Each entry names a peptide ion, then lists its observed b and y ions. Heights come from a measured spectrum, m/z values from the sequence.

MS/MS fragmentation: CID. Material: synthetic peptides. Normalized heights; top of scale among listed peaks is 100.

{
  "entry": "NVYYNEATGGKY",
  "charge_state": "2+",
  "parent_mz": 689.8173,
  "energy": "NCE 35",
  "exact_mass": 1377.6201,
  "peaks": {"1165.516": [100, "y10"], "599.280": [42, "b11^2"], "1002.453": [38, "y9"], "839.389": [21, "y8"], "377.182": [20, "b3"], "525.267": [15, "y5"], "583.262": [13, "y10^2"], "424.219": [10, "y4"], "1069.458": [10, "b10"], "854.368": [9, "b7"], "214.119": [8, "b2"], "654.288": [8, "b5"], "955.416": [8, "b8"], "725.346": [7, "y7"], "783.331": [7, "b6"], "540.245": [6, "b4"], "596.304": [6, "y6"], "632.796": [6, "y11^2"], "1197.553": [6, "b11"], "310.176": [5, "y2"], "1012.437": [3, "b9"], "367.198": [2, "y3"]}
}

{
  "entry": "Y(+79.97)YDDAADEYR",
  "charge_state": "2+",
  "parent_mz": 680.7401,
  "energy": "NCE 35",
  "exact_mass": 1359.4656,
  "peaks": {"954.380": [100, "y8"], "653.289": [92, "y5"], "582.252": [85, "y4"], "407.100": [61, "b2"], "779.228": [48, "b6"], "839.353": [44, "y7"], "724.326": [40, "y6"], "708.191": [38, "b5"], "338.182": [31, "y2"], "1186.361": [26, "b9"], "467.225": [24, "y3"], "637.154": [24, "b4"], "1023.298": [24, "b8"], "894.255": [17, "b7"], "559.225": [7, "y9^2"], "522.127": [6, "b3"], "1117.443": [4, "y9"], "420.180": [1, "y7^2"]}
}

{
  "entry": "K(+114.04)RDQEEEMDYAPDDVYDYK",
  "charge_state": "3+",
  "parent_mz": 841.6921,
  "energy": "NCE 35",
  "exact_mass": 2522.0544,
  "peaks": {"755.317": [100, "b11^2"], "1014.441": [84, "y8"], "719.799": [63, "b10^2"], "1085.479": [25, "y9"], "638.267": [20, "b9^2"], "507.724": [12, "y8^2"], "580.754": [8, "b8^2"], "968.405": [8, "b15^2"], "1107.450": [8, "b17^2"], "543.243": [7, "y9^2"], "1248.542": [7, "y10"], "1049.937": [5, "b16^2"], "1188.982": [5, "b18^2"], "515.233": [4, "b7^2"], "588.266": [4, "y4"], "1363.569": [4, "y11"], "310.176": [3, "y2"], "802.362": [3, "y6"], "1029.460": [3, "b7"], "1509.627": [3, "b11"], "425.203": [2, "y3"], "687.335": [2, "y5"], "771.374": [2, "b5"], "803.844": [2, "b12^2"], "900.417": [2, "b6"], "917.389": [2, "y7"], "918.871": [2, "b14^2"], "1275.527": [2, "b9"], "1438.590": [2, "b10"], "747.808": [1, "y12^2"], "1160.500": [1, "b8"]}
}

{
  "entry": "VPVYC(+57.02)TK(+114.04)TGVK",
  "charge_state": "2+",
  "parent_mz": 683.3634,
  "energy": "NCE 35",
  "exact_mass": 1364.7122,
  "peaks": {"633.829": [100, "y10^2"], "1070.530": [52, "y8"], "907.467": [33, "y7"], "1169.598": [17, "y9"], "747.436": [14, "y6"], "535.769": [11, "y8^2"], "585.303": [11, "y9^2"], "1219.614": [9, "b10"], "404.250": [8, "y4"], "646.388": [8, "y5"], "296.197": [7, "b3"], "619.291": [7, "b5"], "459.260": [6, "b4"], "303.203": [4, "y3"], "962.476": [4, "b7"], "1120.546": [4, "b9"], "197.128": [3, "b2"], "610.311": [3, "b10^2"], "1063.524": [3, "b8"], "454.237": [2, "y7^2"], "1266.651": [2, "y10"], "560.776": [1, "b9^2"]}
}

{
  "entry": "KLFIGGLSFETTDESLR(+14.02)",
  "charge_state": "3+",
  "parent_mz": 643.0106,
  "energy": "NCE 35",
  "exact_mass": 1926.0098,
  "peaks": {"633.320": [100, "y5"], "705.369": [64, "b13^2"], "546.808": [59, "b10^2"], "835.416": [51, "y7"], "734.368": [45, "y6"], "518.293": [44, "y4"], "597.332": [42, "b11^2"], "769.888": [38, "y14^2"], "389.255": [34, "b3"], "418.211": [29, "y7^2"], "729.466": [24, "b7"], "1092.609": [24, "b10"], "816.498": [23, "b8"], "964.458": [23, "y8"], "556.267": [19, "y9^2"], "616.382": [18, "b6"], "813.406": [17, "b15^2"], "963.566": [17, "b9"], "502.339": [15, "b4"], "302.219": [12, "y2"], "599.783": [12, "y10^2"], "713.346": [12, "y13^2"], "367.688": [11, "y6^2"], "408.753": [11, "b8^2"], "869.949": [10, "b16^2"], "482.287": [8, "b9^2"], "1193.656": [6, "b11"], "559.360": [5, "b5"], "189.135": [4, "y1"], "843.423": [4, "y15^2"], "684.836": [3, "y12^2"], "899.965": [3, "y16^2"], "242.186": [2, "b2"], "317.164": [2, "y5^2"], "1111.527": [2, "y9"], "656.325": [1, "y11^2"], "1198.559": [1, "y10"]}
}

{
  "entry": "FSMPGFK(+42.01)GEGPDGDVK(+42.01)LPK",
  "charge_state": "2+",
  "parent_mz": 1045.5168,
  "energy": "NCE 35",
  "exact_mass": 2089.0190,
  "peaks": {"862.946": [100, "y16^2"], "1253.637": [32, "y12"], "928.467": [28, "y17^2"], "1023.460": [20, "b9"], "1067.573": [18, "y10"], "1846.868": [14, "b17"], "798.472": [12, "y7"], "1423.743": [10, "y13"], "1010.552": [8, "y9"], "837.396": [7, "b7"], "1292.562": [7, "b12"], "626.424": [6, "y5"], "972.464": [6, "b18^2"], "971.983": [5, "y18^2"], "527.355": [4, "y4"], "1196.616": [4, "y11"], "667.291": [3, "b6"], "712.375": [3, "y13^2"], "913.499": [3, "y8"], "923.938": [3, "b17^2"], "1464.610": [3, "b14"], "1627.833": [3, "y15"], "1724.885": [3, "y16"], "1733.784": [3, "b16"], "357.250": [2, "y3"], "627.322": [2, "y12^2"], "741.451": [2, "y6"], "785.909": [2, "y14^2"], "814.420": [2, "y15^2"], "894.418": [2, "b8"], "1080.482": [2, "b10"], "1563.678": [2, "b15"], "1570.811": [2, "y14"], "1943.921": [2, "b18"], "540.745": [1, "b10^2"], "732.809": [1, "b14^2"], "867.396": [1, "b16^2"], "1177.535": [1, "b11"]}
}

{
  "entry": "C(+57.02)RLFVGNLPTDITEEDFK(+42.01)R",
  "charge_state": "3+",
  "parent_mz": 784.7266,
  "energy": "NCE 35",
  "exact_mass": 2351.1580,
  "peaks": {"966.453": [100, "y7"], "960.508": [91, "b8"], "693.864": [85, "b12^2"], "696.836": [72, "y11^2"], "736.362": [63, "y5"], "865.405": [60, "y6"], "744.387": [57, "b13^2"], "1089.530": [47, "b18^2"], "961.978": [44, "y16^2"], "873.430": [38, "b15^2"], "847.424": [36, "b7"], "607.320": [35, "y4"], "637.322": [35, "b11^2"], "1392.664": [30, "y11"], "480.758": [27, "b8^2"], "808.909": [27, "b14^2"], "676.360": [26, "b5"], "753.378": [24, "y12^2"], "492.293": [17, "y3"], "1004.478": [17, "b17^2"], "930.943": [16, "b16^2"], "838.910": [15, "y14^2"], "1079.537": [13, "y8"], "345.224": [8, "y2"], "810.399": [8, "y13^2"], "1194.564": [8, "y9"], "424.216": [7, "b7^2"], "483.730": [7, "y7^2"], "577.292": [7, "b4"], "888.444": [7, "y15^2"], "1386.720": [7, "b12"], "733.381": [6, "b6"], "1295.611": [6, "y10"], "540.272": [5, "y8^2"], "579.808": [5, "b10^2"], "1273.636": [5, "b11"], "529.284": [4, "b9^2"], "597.786": [4, "y9^2"], "430.223": [3, "b3"], "648.309": [3, "y10^2"], "1018.520": [3, "y17^2"], "1158.609": [3, "b10"], "317.139": [2, "b2"], "1057.561": [2, "b9"], "338.684": [1, "b5^2"], "433.206": [1, "y6^2"], "1096.571": [1, "y18^2"]}
}

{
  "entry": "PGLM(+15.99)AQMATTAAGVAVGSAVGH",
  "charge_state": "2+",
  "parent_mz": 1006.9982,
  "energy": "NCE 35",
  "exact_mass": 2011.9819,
  "peaks": {"697.363": [100, "y8"], "853.453": [90, "y10"], "924.490": [86, "y11"], "1268.659": [71, "y15"], "1197.622": [69, "y14"], "527.257": [57, "y6"], "1316.634": [52, "b14"], "1096.575": [51, "y13"], "1399.700": [42, "y16"], "745.337": [36, "b7"], "1486.739": [35, "b16"], "816.374": [33, "b8"], "1160.544": [33, "b12"], "626.326": [31, "y7"], "1387.671": [29, "b15"], "995.527": [28, "y12"], "614.297": [26, "b6"], "917.422": [25, "b9"], "1089.507": [20, "b11"], "796.431": [19, "y9"], "486.238": [17, "b5"], "1800.898": [15, "b20"], "415.201": [13, "b4"], "958.472": [13, "y21^2"], "1527.758": [12, "y17"], "1598.796": [12, "y18"], "1217.565": [11, "b13"], "470.236": [9, "y5"], "1857.920": [9, "b21"], "799.901": [8, "y18^2"], "1858.915": [8, "y20"], "383.204": [7, "y4"], "1018.470": [7, "b10"], "764.383": [6, "y17^2"], "1543.761": [6, "b17"], "312.167": [5, "y3"], "873.419": [5, "y19^2"], "1701.830": [5, "b19"], "929.961": [4, "y20^2"], "1630.793": [4, "b18"], "498.267": [3, "y12^2"], "548.791": [3, "y13^2"], "462.749": [2, "y11^2"], "599.315": [2, "y14^2"], "700.354": [2, "y16^2"], "1745.831": [2, "y19"]}
}